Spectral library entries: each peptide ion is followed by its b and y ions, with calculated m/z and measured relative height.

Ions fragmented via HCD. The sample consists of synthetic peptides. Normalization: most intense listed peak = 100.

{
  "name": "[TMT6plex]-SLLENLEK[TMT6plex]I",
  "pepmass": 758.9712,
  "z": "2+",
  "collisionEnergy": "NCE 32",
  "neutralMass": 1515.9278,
  "x": [317.202,430.286,489.360,543.370,618.402,672.413,693.424,731.486,786.456,845.529,899.540,974.572,1028.583,1087.656,1200.740],
  "intensity": [41,53,50,44,31,47,100,19,28,38,19,31,28,25,16],
  "assignment": ["b1","b2","y2","b3","y3","b4","b8^2","y4","b5","y5","b6","y6","b7","y7","y8"]
}

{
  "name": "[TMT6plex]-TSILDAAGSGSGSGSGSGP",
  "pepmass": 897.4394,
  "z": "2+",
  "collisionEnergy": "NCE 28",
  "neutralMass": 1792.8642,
  "x": [116.071,173.092,260.124,317.146,331.218,404.178,418.250,461.199,531.334,548.231,605.253,644.418,692.285,749.306,759.445,830.482,836.338,893.360,901.519,958.541,964.397,1045.573,1102.594,1189.626,1246.648,1333.680,1390.701,1477.733,1534.755,1621.787],
  "intensity": [30,54,16,15,4,10,5,18,24,9,14,26,5,10,58,50,6,18,100,35,10,44,23,35,17,25,14,24,12,12],
  "assignment": ["y1","y2","y3","y4","b1","y5","b2","y6","b3","y7","y8","b4","y9","y10","b5","b6","y11","y12","b7","b8","y13","b9","b10","b11","b12","b13","b14","b15","b16","b17"]
}

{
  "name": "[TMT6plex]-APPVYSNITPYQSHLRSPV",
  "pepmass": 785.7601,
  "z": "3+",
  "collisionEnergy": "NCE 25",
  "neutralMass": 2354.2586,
  "x": [215.139,301.207,302.171,458.272,571.356,592.315,594.381,642.838,699.380,757.445,795.447,844.477,892.962,923.506,949.504,958.520,1027.555,1028.036,1071.604,1086.569,1172.651,1183.622,1284.670],
  "intensity": [21,26,5,16,12,67,63,29,6,32,18,17,5,9,6,45,4,21,23,9,30,100,34],
  "assignment": ["y2","b1","y3","y4","y5","y10^2","b4","y11^2","y12^2","b5","y7","b6","b14^2","y8","b15^2","b7","b16^2","y18^2","b8","y9","b9","y10","y11"]
}

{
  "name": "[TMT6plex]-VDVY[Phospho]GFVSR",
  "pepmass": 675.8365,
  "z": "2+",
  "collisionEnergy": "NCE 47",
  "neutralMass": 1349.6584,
  "x": [175.119,262.151,329.239,361.219,444.266,508.288,543.334,565.309,786.364,808.339,843.385,907.407,990.453,1022.434],
  "intensity": [70,32,29,13,100,6,41,8,16,3,24,14,5,3],
  "assignment": ["y1","y2","b1","y3","b2","y4","b3","y5","b4","y6","b5","y7","b6","y8"]
}

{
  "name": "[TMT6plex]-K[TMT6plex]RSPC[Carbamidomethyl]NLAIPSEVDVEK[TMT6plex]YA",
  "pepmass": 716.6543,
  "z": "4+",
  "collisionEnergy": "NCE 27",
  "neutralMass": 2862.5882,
  "x": [253.118,462.608,500.302,604.678,610.376,637.701,676.043,683.359,693.408,739.419,749.950,838.487,871.166,906.514,953.514,956.048,1013.561],
  "intensity": [12,6,12,19,19,6,50,12,25,31,100,6,25,31,12,12,25],
  "assignment": ["y2","b8^3","b9^3","b12^3","y3","b13^3","b14^3","y10^2","b8^2","y4","b9^2","y5","b17^3","b12^2","y6","b13^2","b14^2"]
}

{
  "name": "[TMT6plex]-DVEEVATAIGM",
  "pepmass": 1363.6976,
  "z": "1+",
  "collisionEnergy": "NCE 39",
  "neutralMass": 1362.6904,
  "x": [345.197,444.266,573.308,702.351,801.419,872.456,973.504,1044.541],
  "intensity": [49,23,54,100,40,28,11,3],
  "assignment": ["b1","b2","b3","b4","b5","b6","b7","b8"]
}

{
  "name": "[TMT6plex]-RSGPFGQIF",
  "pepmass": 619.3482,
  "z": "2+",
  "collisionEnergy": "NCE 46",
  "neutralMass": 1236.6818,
  "x": [166.086,279.170,314.192,386.271,387.727,416.237,473.303,480.267,530.325,627.378,774.446,831.467,959.526],
  "intensity": [37,9,20,22,19,34,7,40,10,9,35,100,31],
  "assignment": ["y1","y2","b4^2","b1","b5^2","b6^2","b2","b7^2","b3","b4","b5","b6","b7"]
}

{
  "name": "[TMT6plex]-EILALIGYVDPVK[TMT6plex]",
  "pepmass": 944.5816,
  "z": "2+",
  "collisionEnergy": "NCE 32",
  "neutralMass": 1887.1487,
  "x": [359.213,376.276,472.297,475.344,572.397,585.381,656.418,687.424,769.502,786.492,882.586,939.608,949.556,1006.577,1102.671,1119.661,1201.739,1232.745,1303.782,1316.766,1416.866,1512.887,1529.950],
  "intensity": [11,16,15,1,100,19,29,12,37,6,28,11,5,26,7,13,6,7,7,31,5,1,2],
  "assignment": ["b1","y1","b2","y2","y3","b3","b4","y4","b5","y5","b6","b7","y6","y7","b8","y8","b9","y9","y10","b10","y11","b12","y12"]
}